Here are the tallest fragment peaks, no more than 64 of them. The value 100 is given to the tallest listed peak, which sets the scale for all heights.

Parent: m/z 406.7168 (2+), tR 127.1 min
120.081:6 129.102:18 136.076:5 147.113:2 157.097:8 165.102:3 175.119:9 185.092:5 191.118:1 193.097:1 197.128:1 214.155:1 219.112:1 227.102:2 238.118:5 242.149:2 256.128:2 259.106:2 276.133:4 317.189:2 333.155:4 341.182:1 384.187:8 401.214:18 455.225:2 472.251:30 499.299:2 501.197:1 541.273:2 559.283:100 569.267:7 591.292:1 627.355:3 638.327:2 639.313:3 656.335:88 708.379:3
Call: GVPSAPER
Reliability: 99%
Theoretical neutral mass: 811.4188 Da; Error: +0.3 ppm; Cleavages seen: 5 of 7; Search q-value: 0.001; Observed mass: 811.419 Da; Residues the ladder does not order: G1-V2, P6-E7
What each peak is:
120.081 6 none
129.102 18 a2
136.076 5 none
147.113 2 none
157.097 8 b2
165.102 3 none
175.119 9 y1
185.092 5 int. PS
191.118 1 none
193.097 1 none
197.128 1 int. VP
214.155 1 none
219.112 1 none
227.102 2 int. PE
238.118 5 int. PSA-H2O
242.149 2 none
256.128 2 int. PSA
259.106 2 none
276.133 4 none
317.189 2 none
333.155 4 none
341.182 1 b4
384.187 8 y3-NH3
401.214 18 y3
455.225 2 y4-NH3
472.251 30 y4
499.299 2 none
501.197 1 none
541.273 2 y5-H2O
559.283 100 y5
569.267 7 none
591.292 1 none
627.355 3 none
638.327 2 none
639.313 3 y6-NH3
656.335 88 y6
708.379 3 none

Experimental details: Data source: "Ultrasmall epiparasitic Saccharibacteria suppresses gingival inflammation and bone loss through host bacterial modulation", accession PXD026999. Sample organism: Schaalia odontolytica. Sample conditions: material: cell wall; medium: brain heart infusion (BHI) broth; time: 24 h growth; extract: mutanolysin-released cell wall proteins. Protein digestion was performed with trypsin. Recorded on Orbitrap Fusion.